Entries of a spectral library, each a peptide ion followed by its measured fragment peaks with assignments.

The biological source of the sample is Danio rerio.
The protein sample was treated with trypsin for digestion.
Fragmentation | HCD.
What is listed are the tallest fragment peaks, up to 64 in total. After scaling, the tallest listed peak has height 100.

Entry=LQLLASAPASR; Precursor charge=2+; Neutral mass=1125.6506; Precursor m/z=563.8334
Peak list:
120.081 4
122.010 2
129.066 2
129.102 2
130.087 2
131.118 33
132.081 2
147.113 3
157.134 4 int. LA-CO
159.092 3
170.061 3
175.119 8 y1
185.129 3 int. LA
187.108 2
196.145 2
197.129 3
199.181 7 int. LL-CO
207.113 3
208.097 4
209.042 3
214.156 8 a2
217.082 1
224.140 2 b2-H2O
225.124 20 b2-NH3
227.176 5 int. LL
227.227 5
235.108 1
237.037 2
242.151 100 b2
245.126 2 y2-NH3
256.130 1 int. SAP
260.198 2
298.214 3 int. LLA
310.214 2
313.189 3
337.225 2 b3-H2O
338.208 6 b3-NH3
348.069 2
355.235 30 b3
370.210 2
381.251 2
385.258 3
409.246 2
413.215 12 y4-NH3
426.273 3 int. QLLA
430.242 18 y4
484.253 2 y5-NH3
495.293 2
498.287 5 y10-H2O++
501.279 12 y5
588.311 45 y6
641.337 3 y7-H2O
642.329 2 y7-NH3
647.327 3
659.349 92 y7
754.420 2 y8-H2O
760.412 3
772.433 74 y8
780.393 2
867.506 2 y9-H2O
885.518 99 y9
890.452 2
996.551 7 y10-NH3
1013.578 1 y10
Chance of being right: 99%

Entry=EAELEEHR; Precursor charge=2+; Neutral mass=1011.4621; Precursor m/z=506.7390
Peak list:
110.072 15 immonium H
112.087 3 immonium R-NH3
116.071 8
126.079 6
129.103 6
130.050 10
130.087 3
136.076 9
143.082 5
147.113 4
155.082 40
161.092 8
171.077 3
173.093 60 a2
175.119 42 y1
183.077 43 b2-H2O
189.088 6
197.129 10
201.088 35 b2
215.140 13 int. EL-CO
225.124 4 int. EL-H2O
227.222 7
243.135 9 int. EL
249.160 6
252.146 3
266.126 4
276.630 6 y4-H2O++
284.125 8
284.161 8
285.636 3 y4++
294.168 3 y2-H2O
295.152 5 y2-NH3
312.120 24 b3-H2O
312.179 56 y2
330.130 16 b3
333.177 3
342.178 17 y5++
354.167 3
356.194 3
379.198 6
388.688 6
397.209 3
397.694 29 y6-H2O++
406.700 7 y6++
423.211 7 y3-H2O
424.193 3 y3-NH3
425.203 5 b4-H2O
441.221 54 y3
444.210 4
461.236 6
488.729 7
497.734 21 precursor-H2O++
552.253 15 y4-H2O
553.238 5 y4-NH3
570.264 100 y4
598.296 15
666.323 4 y5-NH3
683.349 85 y5
711.381 11
777.357 2
794.381 16 y6-H2O
812.392 60 y6
824.465 8
883.430 14 y7
Chance of being right: 99%

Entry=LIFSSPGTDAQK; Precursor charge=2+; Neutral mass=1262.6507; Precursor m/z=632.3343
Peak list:
147.113 7 y1
157.061 5
171.150 10
173.129 4
175.120 10
185.093 3 int. SP
197.129 4
199.145 4
199.181 100 a2
201.124 3
207.113 6 int. FS-CO
215.140 8
217.098 7 int. FS-H2O
227.176 41 b2
233.166 4 int. IF-CO
235.108 6 int. FS
258.146 3 y2-NH3
261.161 3 int. IF
275.172 3 y2
288.136 6
298.120 6
304.130 9
304.163 6
316.130 5
346.210 10 y3
358.684 10 y7++
371.157 9 int. PGTD
374.245 4 b3
393.194 5 y8-H2O++
397.188 3
402.200 5 y8++
442.195 5 int. PGTDA
459.222 3
461.239 6 y4
562.285 5 y5
570.254 8 int. PGTDAQ
588.264 3
592.271 6
615.321 3
619.307 10 y6
661.318 5
698.349 7 y7-H2O
699.336 5 y7-NH3
716.360 84 y7
723.312 3
777.417 7
780.334 14
785.383 4 y8-H2O
790.361 3
803.392 29 y8
851.371 23
864.452 5
872.414 3 y9-H2O
890.425 35 y9
892.410 3
904.377 3
950.439 12
965.497 3
1019.484 6 y10-H2O
1020.463 5 y10-NH3
1021.454 3
1037.494 59 y10
1066.545 10
1150.578 3 y11
Chance of being right: 99%

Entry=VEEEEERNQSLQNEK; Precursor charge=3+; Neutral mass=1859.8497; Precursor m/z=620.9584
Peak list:
165.286 6
183.114 8
201.124 100 a2
213.186 6
227.219 52
229.119 34 b2
231.099 9 int. EE-CO
241.082 12 int. EE-H2O
243.110 8 int. NQ
258.146 21 y2-H2O
259.093 13 int. EE
276.157 10 y2
278.121 6
291.409 5
295.841 6
373.173 8 y3-NH3
378.303 6
390.200 19 y3
483.221 6
500.254 8 y4-H2O
501.234 8 y4-NH3
518.260 13 y4
558.795 10 y9++
623.315 20 y10++
631.349 8 y5
678.836 7 y11-H2O++
687.838 12 y11++
718.373 13 y6
726.305 9
743.843 7 y12-NH3++
752.357 24 y12++
807.874 22 y13-H2O++
808.372 28 y13-NH3++
816.878 72 y13++
819.405 6
872.394 18 y14-H2O++
873.385 8
881.400 44 y14++
1087.509 7
1115.504 13
1243.566 9
1244.544 11
1372.593 7
1486.646 7
1730.126 9
Chance of being right: 99%

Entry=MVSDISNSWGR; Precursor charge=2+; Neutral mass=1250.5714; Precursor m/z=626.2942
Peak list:
130.087 4
136.076 36
147.113 6
157.061 2
158.093 2 y1-NH3
158.100 27
159.092 4 immonium W
159.113 2
173.129 5 int. IS-CO
175.119 10 y1
181.098 13
199.181 11
201.124 7 int. IS
203.067 2 int. SD
203.122 93 a2
214.082 2
218.150 3
227.176 3
227.222 10
229.119 3 int. DI
231.117 23 b2
232.141 5 y2
275.103 3
292.130 8
316.150 5 int. SDI
318.149 3 b3
376.195 3
418.219 4 y3
420.712 2
433.176 6 b4
468.293 3
505.253 6 y4
512.242 3
513.253 2
518.801 3
536.264 3
569.755 2
614.298 3
619.297 10 y5
630.253 2
684.369 4
689.300 3 y6-NH3
706.329 44 y6
728.396 2
743.337 4
771.476 2
772.343 2
814.372 2
819.413 26 y7
831.439 6
839.414 9
840.417 11
899.532 3
934.441 15 y8
942.475 4
955.442 2
960.481 11
1003.461 4 y9-H2O
1004.449 4 y9-NH3
1021.472 100 y9
1070.468 2
1071.495 3
1120.543 9 y10
1270.584 2
Chance of being right: 99%

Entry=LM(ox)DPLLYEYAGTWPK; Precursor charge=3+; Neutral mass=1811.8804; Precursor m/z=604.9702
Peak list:
159.077 5
159.092 18 immonium W
175.120 15
180.102 10
183.150 10
191.082 4
197.129 8 b2-CH4SO
201.124 4
207.114 6 y3-NH3++
211.145 14
215.140 4
225.124 4
226.156 9 y2-H2O
227.213 12
227.229 20
235.109 7
235.145 7
244.166 63 y2
246.157 4
247.109 6
249.161 7
261.128 7 b2
263.070 5
265.119 18
268.167 8
277.156 5
293.114 29
296.161 15
324.228 13 int. PLL
326.172 9 int. DPL
367.235 21
376.155 14 b3
388.119 5
393.225 13
395.230 10
407.692 4
422.157 6
430.243 12 y3
473.209 9 b4
486.199 4
489.240 4
504.210 4
522.266 19
551.263 4
558.297 10 a5
561.249 4
586.292 24 b5
588.316 35 y5
635.378 8 b6-CH4SO
651.312 37
659.353 39 y6
671.379 6 a6
699.376 43 b6
814.375 100
822.416 34 y7
862.441 9 b7
908.507 6
913.444 7
933.454 4 y8-H2O
951.458 16 y8
991.485 9 b8
1004.426 8
1114.527 5 y9
1115.526 5 y9 iso1
Chance of being right: 99%